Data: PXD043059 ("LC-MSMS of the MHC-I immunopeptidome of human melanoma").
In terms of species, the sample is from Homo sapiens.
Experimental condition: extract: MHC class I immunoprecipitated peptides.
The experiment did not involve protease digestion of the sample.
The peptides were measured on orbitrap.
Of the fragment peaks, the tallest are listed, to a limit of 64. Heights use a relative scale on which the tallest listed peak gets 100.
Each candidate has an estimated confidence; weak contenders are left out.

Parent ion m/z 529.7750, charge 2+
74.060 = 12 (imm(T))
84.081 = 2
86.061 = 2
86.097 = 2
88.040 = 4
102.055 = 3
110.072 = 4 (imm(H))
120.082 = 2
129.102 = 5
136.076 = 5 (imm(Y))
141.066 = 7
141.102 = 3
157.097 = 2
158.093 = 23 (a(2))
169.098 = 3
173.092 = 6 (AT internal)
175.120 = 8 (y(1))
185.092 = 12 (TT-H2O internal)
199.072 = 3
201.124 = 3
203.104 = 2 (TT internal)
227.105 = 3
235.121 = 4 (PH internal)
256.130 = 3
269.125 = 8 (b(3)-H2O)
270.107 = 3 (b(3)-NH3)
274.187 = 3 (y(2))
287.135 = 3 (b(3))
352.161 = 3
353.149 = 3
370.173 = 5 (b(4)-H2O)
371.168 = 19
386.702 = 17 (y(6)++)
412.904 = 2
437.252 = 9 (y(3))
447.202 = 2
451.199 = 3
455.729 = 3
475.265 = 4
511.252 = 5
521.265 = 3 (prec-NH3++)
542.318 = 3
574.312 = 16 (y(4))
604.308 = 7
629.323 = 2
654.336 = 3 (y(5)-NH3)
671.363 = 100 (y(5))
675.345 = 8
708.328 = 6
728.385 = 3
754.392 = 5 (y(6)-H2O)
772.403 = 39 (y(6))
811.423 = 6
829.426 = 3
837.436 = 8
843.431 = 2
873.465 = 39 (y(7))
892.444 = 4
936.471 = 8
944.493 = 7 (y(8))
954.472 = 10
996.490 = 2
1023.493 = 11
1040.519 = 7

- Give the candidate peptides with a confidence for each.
  NATTPHYVR [0.99]

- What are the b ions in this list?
  b3.

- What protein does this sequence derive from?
  Unconventional myosin-Va (MYO5A, Q9Y4I1), residues 651 to 659 (other genes whose proteins hold it: 2).

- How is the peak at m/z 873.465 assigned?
  You are looking at y(7) at m/z 873.465, which corresponds to the last 7 residues (TTPHYVR), charge 1+.

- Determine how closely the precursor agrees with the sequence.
  Calculated m/z: 529.7725; error: +4.7 ppm.